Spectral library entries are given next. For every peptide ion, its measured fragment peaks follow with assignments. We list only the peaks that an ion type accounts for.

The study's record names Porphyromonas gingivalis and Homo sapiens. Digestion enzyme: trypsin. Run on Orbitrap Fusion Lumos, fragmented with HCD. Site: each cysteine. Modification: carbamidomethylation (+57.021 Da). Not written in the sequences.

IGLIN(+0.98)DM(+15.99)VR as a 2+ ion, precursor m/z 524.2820
- pic 143.119 intensité 13 [a2]
- pic 171.114 intensité 40 [b2]
- pic 175.121 intensité 16 [y1]
- pic 284.200 intensité 43 [b3]
- pic 357.226 intensité 21 [y3-CH4SO]
- pic 421.222 intensité 16 [y3]
- pic 536.254 intensité 22 [y4]
- pic 587.283 intensité 70 [y5-CH4SO]
- pic 651.282 intensité 100 [y5]
- pic 700.367 intensité 62 [y6-CH4SO]
- pic 764.369 intensité 63 [y6]
- pic 813.455 intensité 21 [y7-CH4SO]
- pic 870.473 intensité 96 [y8-CH4SO]
- pic 934.472 intensité 54 [y8]
Confidence: 0.99